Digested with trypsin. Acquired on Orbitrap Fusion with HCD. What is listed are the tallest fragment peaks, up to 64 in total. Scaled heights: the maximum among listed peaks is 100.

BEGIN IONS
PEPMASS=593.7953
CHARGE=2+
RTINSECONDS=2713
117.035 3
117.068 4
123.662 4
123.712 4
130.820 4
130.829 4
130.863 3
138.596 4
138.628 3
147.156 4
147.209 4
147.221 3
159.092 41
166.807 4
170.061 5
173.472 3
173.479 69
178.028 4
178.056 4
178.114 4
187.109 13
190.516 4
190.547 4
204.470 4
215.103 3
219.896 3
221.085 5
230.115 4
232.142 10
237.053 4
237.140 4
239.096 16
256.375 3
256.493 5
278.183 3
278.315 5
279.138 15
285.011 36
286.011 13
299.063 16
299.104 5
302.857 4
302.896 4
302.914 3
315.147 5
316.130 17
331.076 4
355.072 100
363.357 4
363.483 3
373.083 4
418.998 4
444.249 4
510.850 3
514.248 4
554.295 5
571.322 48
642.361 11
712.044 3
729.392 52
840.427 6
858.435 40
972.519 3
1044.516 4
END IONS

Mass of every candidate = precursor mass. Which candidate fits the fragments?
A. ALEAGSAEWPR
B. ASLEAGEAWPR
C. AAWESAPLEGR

Answer: C
Series b and y, matched ions: 0 for A, 0 for B and 6 for C.

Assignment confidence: secure
Peak labels: y2 at 232.142, y5 at 571.322, y6 at 642.361, y7 at 729.392, y8 at 858.435, y9 at 1044.516, y5-NH3 at 554.295, y8-H2O at 840.427, y9-NH3^2 at 514.248, immonium W at 159.092